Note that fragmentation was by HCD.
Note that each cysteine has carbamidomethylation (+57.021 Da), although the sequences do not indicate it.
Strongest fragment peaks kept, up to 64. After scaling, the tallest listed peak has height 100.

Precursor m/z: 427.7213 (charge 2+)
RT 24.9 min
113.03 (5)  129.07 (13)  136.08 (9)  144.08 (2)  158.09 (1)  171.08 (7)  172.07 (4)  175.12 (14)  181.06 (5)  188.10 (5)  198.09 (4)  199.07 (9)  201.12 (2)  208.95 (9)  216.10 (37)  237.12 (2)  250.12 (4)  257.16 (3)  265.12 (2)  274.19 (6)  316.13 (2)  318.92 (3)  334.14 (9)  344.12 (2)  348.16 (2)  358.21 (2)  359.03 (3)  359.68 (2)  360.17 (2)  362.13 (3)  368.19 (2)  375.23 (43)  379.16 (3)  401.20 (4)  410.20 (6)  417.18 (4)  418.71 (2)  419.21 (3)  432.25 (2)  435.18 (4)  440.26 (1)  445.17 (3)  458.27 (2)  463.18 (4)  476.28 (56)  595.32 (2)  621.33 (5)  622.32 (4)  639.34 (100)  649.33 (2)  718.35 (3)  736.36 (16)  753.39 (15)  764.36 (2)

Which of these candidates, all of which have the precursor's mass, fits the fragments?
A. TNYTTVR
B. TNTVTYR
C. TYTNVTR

Candidate A. Matched b and y ions by option: 8 for A, 4 for B and 4 for C.

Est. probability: 99%
Peak identities: 136.08 immonium Y; 158.09 y1-NH3+; 175.12 y1+; 188.10 a2+; 198.09 b2-H2O+; 199.07 b2-NH3+; 201.12 TV internal; 216.10 b2+; 237.12 YT-CO internal; 257.16 y2-NH3+; 265.12 YT internal; 274.19 y2+; 358.21 y3-NH3+; 362.13 b3-NH3+; 368.19 y6-H2O++; 375.23 y3+; 379.16 b3+; 418.71 parent-H2O++; 419.21 parent-NH3++; 458.27 y4-H2O+; 463.18 b4-NH3+; 476.28 y4+; 621.33 y5-H2O+; 622.32 y5-NH3+; 639.34 y5+; 736.36 y6-NH3+; 753.39 y6+